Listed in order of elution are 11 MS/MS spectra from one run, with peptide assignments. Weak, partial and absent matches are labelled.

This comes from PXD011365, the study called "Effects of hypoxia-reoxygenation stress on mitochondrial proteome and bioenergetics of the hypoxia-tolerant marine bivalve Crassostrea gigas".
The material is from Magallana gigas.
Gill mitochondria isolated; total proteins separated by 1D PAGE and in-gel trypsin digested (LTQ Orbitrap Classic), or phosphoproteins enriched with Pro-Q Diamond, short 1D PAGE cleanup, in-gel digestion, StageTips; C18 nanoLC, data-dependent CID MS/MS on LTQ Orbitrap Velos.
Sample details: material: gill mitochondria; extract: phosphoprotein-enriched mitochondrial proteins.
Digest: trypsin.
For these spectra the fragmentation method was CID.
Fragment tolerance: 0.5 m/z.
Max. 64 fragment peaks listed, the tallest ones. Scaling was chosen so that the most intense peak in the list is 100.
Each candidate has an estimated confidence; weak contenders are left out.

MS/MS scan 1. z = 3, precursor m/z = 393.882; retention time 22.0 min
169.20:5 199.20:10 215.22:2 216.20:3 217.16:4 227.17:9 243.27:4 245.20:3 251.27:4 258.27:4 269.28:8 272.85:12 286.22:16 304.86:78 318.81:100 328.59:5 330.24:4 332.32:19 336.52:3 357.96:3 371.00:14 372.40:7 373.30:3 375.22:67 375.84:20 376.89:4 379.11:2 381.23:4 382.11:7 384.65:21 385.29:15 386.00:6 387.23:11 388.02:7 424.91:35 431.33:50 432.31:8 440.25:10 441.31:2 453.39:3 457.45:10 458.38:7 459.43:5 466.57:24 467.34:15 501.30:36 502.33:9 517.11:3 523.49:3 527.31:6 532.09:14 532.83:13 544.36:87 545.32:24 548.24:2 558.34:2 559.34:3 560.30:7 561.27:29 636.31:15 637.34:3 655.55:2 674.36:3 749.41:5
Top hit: HAAC(cam)PVLVGQK (0.99)
PTMs: carbamidomethylation on C4
Fragment assignments:
169.20 5 ?
199.20 10 ?
215.22 2 ?
216.20 3 ?
217.16 4 ?
227.17 9 ?
243.27 4 ?
245.20 3 ?
251.27 4 ?
258.27 4 ?
269.28 8 b5++
272.85 12 y5++
286.22 16 ?
304.86 78 ?
318.81 100 b6++
328.59 5 ?
330.24 4 ?
332.32 19 y3
336.52 3 ?
357.96 3 ?
371.00 14 y7++
372.40 7 ?
373.30 3 ?
375.22 67 b7++
375.84 20 ?
376.89 4 ?
379.11 2 ?
381.23 4 ?
382.11 7 ?
384.65 21 ?
385.29 15 ?
386.00 6 ?
387.23 11 ?
388.02 7 ?
424.91 35 b8++
431.33 50 y4
432.31 8 y4 isotope
440.25 10 b4
441.31 2 b4 isotope
453.39 3 b9++
457.45 10 ?
458.38 7 ?
459.43 5 ?
466.57 24 ?
467.34 15 ?
501.30 36 ?
502.33 9 ?
517.11 3 ?
523.49 3 ?
527.31 6 ?
532.09 14 ?
532.83 13 ?
544.36 87 y5
545.32 24 y5 isotope
548.24 2 ?
558.34 2 ?
559.34 3 ?
560.30 7 ?
561.27 29 ?
636.31 15 b6
637.34 3 b6 isotope
655.55 2 ?
674.36 3 ?
749.41 5 b7

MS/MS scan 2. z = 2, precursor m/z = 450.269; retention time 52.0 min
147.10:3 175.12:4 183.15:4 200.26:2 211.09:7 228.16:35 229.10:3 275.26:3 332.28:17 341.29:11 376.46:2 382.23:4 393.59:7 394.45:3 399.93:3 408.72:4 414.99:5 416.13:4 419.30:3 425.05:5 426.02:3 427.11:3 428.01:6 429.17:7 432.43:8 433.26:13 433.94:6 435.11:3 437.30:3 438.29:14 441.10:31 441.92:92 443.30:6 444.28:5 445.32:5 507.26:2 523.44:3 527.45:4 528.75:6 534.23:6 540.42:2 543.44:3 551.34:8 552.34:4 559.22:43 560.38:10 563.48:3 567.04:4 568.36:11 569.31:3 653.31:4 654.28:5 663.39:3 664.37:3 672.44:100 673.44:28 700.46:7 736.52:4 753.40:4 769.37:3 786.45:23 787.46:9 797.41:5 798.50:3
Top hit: INLNIGQK (0.99)
PTMs: none
Fragment assignments:
147.10 3 y1
175.12 4 ?
183.15 4 ?
200.26 2 a2
211.09 7 b2-NH3
228.16 35 b2
229.10 3 ?
275.26 3 y2
332.28 17 y3
341.29 11 b3
376.46 2 ?
382.23 4 ?
393.59 7 ?
394.45 3 ?
399.93 3 ?
408.72 4 ?
414.99 5 ?
416.13 4 ?
419.30 3 ?
425.05 5 ?
426.02 3 ?
427.11 3 ?
428.01 6 ?
429.17 7 ?
432.43 8 ?
433.26 13 ?
433.94 6 ?
435.11 3 ?
437.30 3 b4-H2O
438.29 14 b4-NH3
441.10 31 parent-H2O++
441.92 92 ?
443.30 6 ?
444.28 5 ?
445.32 5 ?
507.26 2 ?
523.44 3 ?
527.45 4 ?
528.75 6 ?
534.23 6 ?
540.42 2 ?
543.44 3 ?
551.34 8 b5-NH3
552.34 4 b5-NH3 isotope
559.22 43 y5
560.38 10 y5 isotope
563.48 3 ?
567.04 4 ?
568.36 11 b5
569.31 3 b5 isotope
653.31 4 ?
654.28 5 ?
663.39 3 ?
664.37 3 ?
672.44 100 y6
673.44 28 y6 isotope
700.46 7 ?
736.52 4 b7-NH3
753.40 4 b7
769.37 3 ?
786.45 23 y7
787.46 9 y7 isotope
797.41 5 ?
798.50 3 ?

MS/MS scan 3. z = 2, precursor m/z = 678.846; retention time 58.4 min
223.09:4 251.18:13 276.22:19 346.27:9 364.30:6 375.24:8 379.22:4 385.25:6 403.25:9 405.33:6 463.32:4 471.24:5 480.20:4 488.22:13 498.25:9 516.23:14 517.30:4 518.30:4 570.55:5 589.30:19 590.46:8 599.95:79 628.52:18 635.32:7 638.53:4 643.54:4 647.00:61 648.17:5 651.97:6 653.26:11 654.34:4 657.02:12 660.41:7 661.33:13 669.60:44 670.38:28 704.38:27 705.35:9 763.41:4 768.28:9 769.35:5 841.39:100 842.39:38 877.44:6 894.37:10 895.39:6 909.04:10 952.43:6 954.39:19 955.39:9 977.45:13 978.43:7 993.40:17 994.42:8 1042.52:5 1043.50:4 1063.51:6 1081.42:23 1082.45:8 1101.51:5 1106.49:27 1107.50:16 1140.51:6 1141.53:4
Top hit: TGPFIHDAIETR (0.99)
PTMs: none
Fragment assignments:
223.09 4 ?
251.18 13 ?
276.22 19 y2
346.27 9 ?
364.30 6 ?
375.24 8 a4
379.22 4 ?
385.25 6 b4-H2O
403.25 9 b4
405.33 6 y3
463.32 4 ?
471.24 5 ?
480.20 4 ?
488.22 13 a5
498.25 9 b5-H2O
516.23 14 b5
517.30 4 b5 isotope
518.30 4 y4
570.55 5 ?
589.30 19 y5
590.46 8 y5 isotope
599.95 79 y10++
628.52 18 y11++
635.32 7 b6-H2O
638.53 4 ?
643.54 4 ?
647.00 61 ?
648.17 5 ?
651.97 6 ?
653.26 11 b6
654.34 4 b6 isotope
657.02 12 ?
660.41 7 ?
661.33 13 ?
669.60 44 parent-H2O++
670.38 28 ?
704.38 27 y6
705.35 9 y6 isotope
763.41 4 ?
768.28 9 b7
769.35 5 b7 isotope
841.39 100 y7
842.39 38 y7 isotope
877.44 6 ?
894.37 10 ?
895.39 6 ?
909.04 10 ?
952.43 6 b9
954.39 19 y8
955.39 9 y8 isotope
977.45 13 ?
978.43 7 ?
993.40 17 ?
994.42 8 ?
1042.52 5 ?
1043.50 4 ?
1063.51 6 b10-H2O
1081.42 23 b10
1082.45 8 b10 isotope
1101.51 5 y9
1106.49 27 ?
1107.50 16 ?
1140.51 6 ?
1141.53 4 ?

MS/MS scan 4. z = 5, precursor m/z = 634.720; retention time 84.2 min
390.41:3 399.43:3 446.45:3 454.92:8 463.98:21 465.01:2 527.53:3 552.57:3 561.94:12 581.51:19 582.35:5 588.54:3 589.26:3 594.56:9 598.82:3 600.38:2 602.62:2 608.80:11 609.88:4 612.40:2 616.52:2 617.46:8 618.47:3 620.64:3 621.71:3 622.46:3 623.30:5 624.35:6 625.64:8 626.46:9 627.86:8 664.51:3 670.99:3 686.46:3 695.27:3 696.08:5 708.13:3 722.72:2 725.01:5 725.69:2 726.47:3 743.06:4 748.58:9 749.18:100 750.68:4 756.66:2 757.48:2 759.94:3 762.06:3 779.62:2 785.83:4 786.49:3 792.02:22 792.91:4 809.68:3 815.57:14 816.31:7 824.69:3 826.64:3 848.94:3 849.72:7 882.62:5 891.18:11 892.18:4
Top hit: KKPEAATAEPDRVEEELDGGFLEERPTR (0.90)
PTMs: none
Fragment assignments:
390.41 3 ?
399.43 3 ?
446.45 3 ?
454.92 8 ?
463.98 21 b9++
465.01 2 ?
527.53 3 ?
552.57 3 ?
561.94 12 ?
581.51 19 y10++
582.35 5 ?
588.54 3 ?
589.26 3 ?
594.56 9 b16+++
598.82 3 ?
600.38 2 ?
602.62 2 ?
608.80 11 ?
609.88 4 ?
612.40 2 ?
616.52 2 ?
617.46 8 ?
618.47 3 ?
620.64 3 ?
621.71 3 ?
622.46 3 ?
623.30 5 ?
624.35 6 ?
625.64 8 ?
626.46 9 ?
627.86 8 ?
664.51 3 ?
670.99 3 ?
686.46 3 ?
695.27 3 ?
696.08 5 ?
708.13 3 ?
722.72 2 ?
725.01 5 ?
725.69 2 ?
726.47 3 b7
743.06 4 ?
748.58 9 ?
749.18 100 y19+++
750.68 4 ?
756.66 2 ?
757.48 2 ?
759.94 3 ?
762.06 3 ?
779.62 2 ?
785.83 4 ?
786.49 3 ?
792.02 22 y20+++
792.91 4 ?
809.68 3 ?
815.57 14 y21+++ or y14-H2O++
816.31 7 ?
824.69 3 ?
826.64 3 ?
848.94 3 ?
849.72 7 ?
882.62 5 ?
891.18 11 b16++
892.18 4 ?

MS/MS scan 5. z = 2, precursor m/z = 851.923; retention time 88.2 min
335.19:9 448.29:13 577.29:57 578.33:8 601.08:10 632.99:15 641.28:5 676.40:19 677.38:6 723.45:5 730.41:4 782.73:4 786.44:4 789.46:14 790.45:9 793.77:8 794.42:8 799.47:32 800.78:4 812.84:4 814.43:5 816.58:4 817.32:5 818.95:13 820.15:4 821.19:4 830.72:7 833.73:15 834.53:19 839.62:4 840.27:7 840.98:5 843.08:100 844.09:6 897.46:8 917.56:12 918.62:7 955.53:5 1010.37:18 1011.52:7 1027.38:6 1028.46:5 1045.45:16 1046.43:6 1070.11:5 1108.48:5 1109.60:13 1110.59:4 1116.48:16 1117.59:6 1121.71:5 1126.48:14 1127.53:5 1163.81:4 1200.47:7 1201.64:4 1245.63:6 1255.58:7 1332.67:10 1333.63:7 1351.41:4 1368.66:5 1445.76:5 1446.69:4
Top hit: QEISEAQQLVEIC(cam)R (0.99)
PTMs: carbamidomethylation on C13
Fragment assignments:
335.19 9 y2
448.29 13 y3
577.29 57 y4
578.33 8 y4 isotope
601.08 10 ?
632.99 15 ?
641.28 5 b6-NH3
676.40 19 y5
677.38 6 y5 isotope
723.45 5 y12++
730.41 4 ?
782.73 4 ?
786.44 4 b7
789.46 14 y6
790.45 9 y6 isotope
793.77 8 ?
794.42 8 ?
799.47 32 ?
800.78 4 ?
812.84 4 ?
814.43 5 ?
816.58 4 ?
817.32 5 ?
818.95 13 ?
820.15 4 ?
821.19 4 ?
830.72 7 ?
833.73 15 ?
834.53 19 ?
839.62 4 ?
840.27 7 ?
840.98 5 ?
843.08 100 parent-H2O++
844.09 6 ?
897.46 8 b8-NH3
917.56 12 y7
918.62 7 y7 isotope
955.53 5 ?
1010.37 18 ?
1011.52 7 ?
1027.38 6 ?
1028.46 5 ?
1045.45 16 y8
1046.43 6 y8 isotope
1070.11 5 ?
1108.48 5 ?
1109.60 13 b10-NH3
1110.59 4 b10-NH3 isotope
1116.48 16 y9
1117.59 6 y9 isotope
1121.71 5 ?
1126.48 14 b10
1127.53 5 b10 isotope
1163.81 4 ?
1200.47 7 ?
1201.64 4 ?
1245.63 6 y10
1255.58 7 b11
1332.67 10 y11
1333.63 7 y11 isotope
1351.41 4 ?
1368.66 5 b12
1445.76 5 y12
1446.69 4 y12 isotope

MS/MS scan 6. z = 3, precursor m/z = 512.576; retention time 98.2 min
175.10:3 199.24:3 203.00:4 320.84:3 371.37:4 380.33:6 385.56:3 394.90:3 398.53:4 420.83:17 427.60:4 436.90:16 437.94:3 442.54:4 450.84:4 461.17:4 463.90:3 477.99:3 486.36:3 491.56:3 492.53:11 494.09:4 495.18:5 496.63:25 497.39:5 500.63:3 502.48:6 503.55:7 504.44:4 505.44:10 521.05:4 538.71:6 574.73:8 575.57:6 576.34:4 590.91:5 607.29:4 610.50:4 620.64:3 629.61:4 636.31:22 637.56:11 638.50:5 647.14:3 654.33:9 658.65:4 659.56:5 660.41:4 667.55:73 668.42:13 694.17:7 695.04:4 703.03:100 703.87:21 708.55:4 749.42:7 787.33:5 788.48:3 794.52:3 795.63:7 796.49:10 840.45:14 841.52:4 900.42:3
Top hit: MANAHDFIMNFPK (0.99)
PTMs: none
Fragment assignments:
175.10 3 a2
199.24 3 ?
203.00 4 b2
320.84 3 ?
371.37 4 ?
380.33 6 ?
385.56 3 ?
394.90 3 ?
398.53 4 ?
420.83 17 ?
427.60 4 ?
436.90 16 ?
437.94 3 ?
442.54 4 ?
450.84 4 ?
461.17 4 ?
463.90 3 ?
477.99 3 ?
486.36 3 ?
491.56 3 ?
492.53 11 ?
494.09 4 ?
495.18 5 ?
496.63 25 ?
497.39 5 ?
500.63 3 ?
502.48 6 ?
503.55 7 ?
504.44 4 ?
505.44 10 y4
521.05 4 ?
538.71 6 ?
574.73 8 ?
575.57 6 ?
576.34 4 ?
590.91 5 ?
607.29 4 ?
610.50 4 y10++
620.64 3 ?
629.61 4 ?
636.31 22 y5
637.56 11 ?
638.50 5 ?
647.14 3 ?
654.33 9 ?
658.65 4 ?
659.56 5 ?
660.41 4 ?
667.55 73 y11++
668.42 13 ?
694.17 7 ?
695.04 4 ?
703.03 100 y12++
703.87 21 ?
708.55 4 ?
749.42 7 y6
787.33 5 b7
788.48 3 b7 isotope
794.52 3 ?
795.63 7 ?
796.49 10 ?
840.45 14 ?
841.52 4 ?
900.42 3 b8

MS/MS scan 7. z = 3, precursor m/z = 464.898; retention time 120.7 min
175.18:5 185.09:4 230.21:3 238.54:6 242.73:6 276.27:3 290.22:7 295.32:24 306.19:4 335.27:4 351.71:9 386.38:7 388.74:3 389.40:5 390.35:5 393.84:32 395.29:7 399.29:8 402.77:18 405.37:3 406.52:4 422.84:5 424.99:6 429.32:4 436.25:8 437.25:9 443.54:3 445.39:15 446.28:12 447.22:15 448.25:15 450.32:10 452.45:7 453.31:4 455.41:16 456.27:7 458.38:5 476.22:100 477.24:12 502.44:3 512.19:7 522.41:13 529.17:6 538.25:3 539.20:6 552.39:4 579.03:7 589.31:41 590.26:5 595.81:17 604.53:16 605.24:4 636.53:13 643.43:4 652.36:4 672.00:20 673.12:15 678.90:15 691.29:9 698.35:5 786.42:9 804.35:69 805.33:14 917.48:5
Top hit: ALGC(cam)MASLIWDR (0.99)
PTMs: carbamidomethylation on C4
Fragment assignments:
175.18 5 y1
185.09 4 b2
230.21 3 ?
238.54 6 ?
242.73 6 ?
276.27 3 ?
290.22 7 y2
295.32 24 y4++
306.19 4 ?
335.27 4 ?
351.71 9 y5++
386.38 7 ?
388.74 3 ?
389.40 5 ?
390.35 5 ?
393.84 32 b8-H2O++
395.29 7 y6++
399.29 8 ?
402.77 18 b8++
405.37 3 ?
406.52 4 ?
422.84 5 ?
424.99 6 ?
429.32 4 ?
436.25 8 ?
437.25 9 ?
443.54 3 ?
445.39 15 ?
446.28 12 ?
447.22 15 ?
448.25 15 ?
450.32 10 b9-H2O++
452.45 7 ?
453.31 4 ?
455.41 16 ?
456.27 7 ?
458.38 5 ?
476.22 100 y3
477.24 12 y3 isotope
502.44 3 ?
512.19 7 ?
522.41 13 ?
529.17 6 ?
538.25 3 ?
539.20 6 ?
552.39 4 b10++
579.03 7 ?
589.31 41 y4
590.26 5 y4 isotope
595.81 17 y10-H2O++
604.53 16 ?
605.24 4 ?
636.53 13 ?
643.43 4 ?
652.36 4 ?
672.00 20 ?
673.12 15 ?
678.90 15 ?
691.29 9 b7
698.35 5 ?
786.42 9 ?
804.35 69 b8
805.33 14 b8 isotope
917.48 5 b9

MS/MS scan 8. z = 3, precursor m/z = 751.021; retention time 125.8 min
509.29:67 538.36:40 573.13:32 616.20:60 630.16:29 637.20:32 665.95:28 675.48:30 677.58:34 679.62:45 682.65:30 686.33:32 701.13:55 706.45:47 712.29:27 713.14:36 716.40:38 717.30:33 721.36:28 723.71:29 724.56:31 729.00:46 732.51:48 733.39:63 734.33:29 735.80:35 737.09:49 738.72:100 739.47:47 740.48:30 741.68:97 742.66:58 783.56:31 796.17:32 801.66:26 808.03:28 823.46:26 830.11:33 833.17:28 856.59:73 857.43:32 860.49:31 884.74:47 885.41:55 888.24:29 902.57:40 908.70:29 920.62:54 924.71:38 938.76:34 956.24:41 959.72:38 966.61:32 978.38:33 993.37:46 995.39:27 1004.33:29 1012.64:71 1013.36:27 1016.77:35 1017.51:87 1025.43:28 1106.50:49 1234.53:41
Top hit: DYDGSVEQVIQPSGIDWGGTK (0.90)
PTMs: none
Fragment assignments:
509.29 67 y10++
538.36 40 ?
573.13 32 ?
616.20 60 ?
630.16 29 y12++
637.20 32 b6
665.95 28 ?
675.48 30 ?
677.58 34 ?
679.62 45 y13++
682.65 30 ?
686.33 32 ?
701.13 55 ?
706.45 47 ?
712.29 27 ?
713.14 36 ?
716.40 38 ?
717.30 33 ?
721.36 28 ?
723.71 29 ?
724.56 31 ?
729.00 46 ?
732.51 48 ?
733.39 63 ?
734.33 29 ?
735.80 35 ?
737.09 49 ?
738.72 100 ?
739.47 47 ?
740.48 30 ?
741.68 97 ?
742.66 58 ?
783.56 31 ?
796.17 32 ?
801.66 26 ?
808.03 28 y15++
823.46 26 ?
830.11 33 ?
833.17 28 ?
856.59 73 ?
857.43 32 ?
860.49 31 ?
884.74 47 ?
885.41 55 ?
888.24 29 ?
902.57 40 ?
908.70 29 ?
920.62 54 ?
924.71 38 ?
938.76 34 ?
956.24 41 ?
959.72 38 ?
966.61 32 ?
978.38 33 ?
993.37 46 ?
995.39 27 ?
1004.33 29 ?
1012.64 71 ?
1013.36 27 ?
1016.77 35 ?
1017.51 87 y10
1025.43 28 ?
1106.50 49 b10
1234.53 41 b11

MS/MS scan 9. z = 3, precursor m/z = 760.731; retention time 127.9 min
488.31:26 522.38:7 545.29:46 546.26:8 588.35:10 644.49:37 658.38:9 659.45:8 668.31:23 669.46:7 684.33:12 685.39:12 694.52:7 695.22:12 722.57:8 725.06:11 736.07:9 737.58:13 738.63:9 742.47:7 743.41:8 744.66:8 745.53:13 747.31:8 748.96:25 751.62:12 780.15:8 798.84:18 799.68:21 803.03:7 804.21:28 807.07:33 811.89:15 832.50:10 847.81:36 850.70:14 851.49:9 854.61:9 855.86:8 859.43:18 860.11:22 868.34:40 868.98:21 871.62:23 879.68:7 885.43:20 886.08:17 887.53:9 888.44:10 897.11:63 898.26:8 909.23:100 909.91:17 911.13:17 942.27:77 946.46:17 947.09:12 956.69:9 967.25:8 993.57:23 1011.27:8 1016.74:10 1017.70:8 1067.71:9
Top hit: AILAGIEPDIPEC(cam)EAQIAELK (0.60)
Fragment assignments:
488.31 26 ?
522.38 7 ?
545.29 46 ?
546.26 8 ?
588.35 10 ?
644.49 37 y11++
658.38 9 ?
659.45 8 ?
668.31 23 b7
669.46 7 b7 isotope
684.33 12 ?
685.39 12 ?
694.52 7 ?
695.22 12 ?
722.57 8 ?
725.06 11 ?
736.07 9 ?
737.58 13 ?
738.63 9 ?
742.47 7 ?
743.41 8 ?
744.66 8 ?
745.53 13 ?
747.31 8 ?
748.96 25 ?
751.62 12 ?
780.15 8 ?
798.84 18 ?
799.68 21 ?
803.03 7 ?
804.21 28 ?
807.07 33 y14++
811.89 15 ?
832.50 10 ?
847.81 36 ?
850.70 14 ?
851.49 9 ?
854.61 9 b16++
855.86 8 ?
859.43 18 ?
860.11 22 ?
868.34 40 ?
868.98 21 ?
871.62 23 y15++
879.68 7 ?
885.43 20 ?
886.08 17 ?
887.53 9 ?
888.44 10 ?
897.11 63 ?
898.26 8 ?
909.23 100 ?
909.91 17 ?
911.13 17 b17++
942.27 77 ?
946.46 17 b18++
947.09 12 ?
956.69 9 y17++
967.25 8 ?
993.57 23 b10
1011.27 8 b19++
1016.74 10 ?
1017.70 8 ?
1067.71 9 b20++

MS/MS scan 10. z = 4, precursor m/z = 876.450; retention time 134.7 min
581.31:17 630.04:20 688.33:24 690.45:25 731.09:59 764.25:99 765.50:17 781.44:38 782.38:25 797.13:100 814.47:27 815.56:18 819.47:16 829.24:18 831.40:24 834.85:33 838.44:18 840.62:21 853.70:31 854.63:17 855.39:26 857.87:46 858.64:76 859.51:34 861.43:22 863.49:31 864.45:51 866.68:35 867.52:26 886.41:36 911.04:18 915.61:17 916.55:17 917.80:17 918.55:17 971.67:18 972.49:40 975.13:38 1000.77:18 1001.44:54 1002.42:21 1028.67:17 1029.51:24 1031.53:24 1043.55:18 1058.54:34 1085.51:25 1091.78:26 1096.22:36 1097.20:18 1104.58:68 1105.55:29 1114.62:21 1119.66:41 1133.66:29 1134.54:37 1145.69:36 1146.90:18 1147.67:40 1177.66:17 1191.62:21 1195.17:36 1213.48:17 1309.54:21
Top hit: DQHSAIKLPADPDTPAYQIEVVLDPVSQEAQK (0.90)
PTMs: none
Fragment assignments:
581.31 17 ?
630.04 20 ?
688.33 24 ?
690.45 25 y6
731.09 59 ?
764.25 99 b21+++
765.50 17 ?
781.44 38 ?
782.38 25 ?
797.13 100 ?
814.47 27 ?
815.56 18 ?
819.47 16 ?
829.24 18 ?
831.40 24 ?
834.85 33 ?
838.44 18 ?
840.62 21 ?
853.70 31 ?
854.63 17 ?
855.39 26 ?
857.87 46 ?
858.64 76 ?
859.51 34 ?
861.43 22 ?
863.49 31 ?
864.45 51 ?
866.68 35 ?
867.52 26 ?
886.41 36 y8
911.04 18 b17++
915.61 17 ?
916.55 17 ?
917.80 17 ?
918.55 17 ?
971.67 18 ?
972.49 40 ?
975.13 38 b18++
1000.77 18 ?
1001.44 54 y9
1002.42 21 y9 isotope
1028.67 17 ?
1029.51 24 ?
1031.53 24 b19++
1043.55 18 b10-H2O
1058.54 34 y19++
1085.51 25 ?
1091.78 26 ?
1096.22 36 b20++
1097.20 18 ?
1104.58 68 ?
1105.55 29 ?
1114.62 21 y10
1119.66 41 ?
1133.66 29 ?
1134.54 37 ?
1145.69 36 b21++
1146.90 18 ?
1147.67 40 ?
1177.66 17 ?
1191.62 21 ?
1195.17 36 b22++
1213.48 17 y11
1309.54 21 b24++

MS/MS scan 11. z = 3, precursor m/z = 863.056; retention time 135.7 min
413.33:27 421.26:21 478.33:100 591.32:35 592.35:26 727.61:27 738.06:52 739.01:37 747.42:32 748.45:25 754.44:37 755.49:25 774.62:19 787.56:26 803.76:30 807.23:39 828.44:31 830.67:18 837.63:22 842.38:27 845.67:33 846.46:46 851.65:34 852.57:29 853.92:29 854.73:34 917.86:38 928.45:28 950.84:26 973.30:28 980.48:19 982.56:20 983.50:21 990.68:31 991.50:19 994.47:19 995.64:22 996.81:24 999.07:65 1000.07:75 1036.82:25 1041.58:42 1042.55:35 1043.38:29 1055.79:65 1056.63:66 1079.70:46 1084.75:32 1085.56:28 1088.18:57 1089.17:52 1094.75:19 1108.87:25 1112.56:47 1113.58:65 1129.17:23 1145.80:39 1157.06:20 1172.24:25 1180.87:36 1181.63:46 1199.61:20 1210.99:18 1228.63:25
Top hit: NIANPTGM(ox)LLASC(cam)DMLDYIGC(cam)NK (0.99)
PTMs: oxidation on M8, carbamidomethylation on C13 and carbamidomethylation on C21
Fragment assignments:
413.33 27 b4
421.26 21 y3
478.33 100 y4
591.32 35 y5
592.35 26 ?
727.61 27 ?
738.06 52 b14++
739.01 37 ?
747.42 32 ?
748.45 25 ?
754.44 37 y6
755.49 25 ?
774.62 19 ?
787.56 26 ?
803.76 30 b15++
807.23 39 ?
828.44 31 ?
830.67 18 y14++
837.63 22 ?
842.38 27 ?
845.67 33 ?
846.46 46 ?
851.65 34 ?
852.57 29 ?
853.92 29 ?
854.73 34 ?
917.86 38 b17++
928.45 28 b9
950.84 26 ?
973.30 28 ?
980.48 19 ?
982.56 20 y8
983.50 21 ?
990.68 31 ?
991.50 19 ?
994.47 19 ?
995.64 22 ?
996.81 24 ?
999.07 65 b18++
1000.07 75 ?
1036.82 25 ?
1041.58 42 b10
1042.55 35 b10 isotope
1043.38 29 ?
1055.79 65 b19++
1056.63 66 ?
1079.70 46 ?
1084.75 32 ?
1085.56 28 ?
1088.18 57 y19++
1089.17 52 ?
1094.75 19 ?
1108.87 25 ?
1112.56 47 b11
1113.58 65 y9
1129.17 23 ?
1145.80 39 ?
1157.06 20 ?
1172.24 25 ?
1180.87 36 y21++
1181.63 46 ?
1199.61 20 b12
1210.99 18 ?
1228.63 25 y10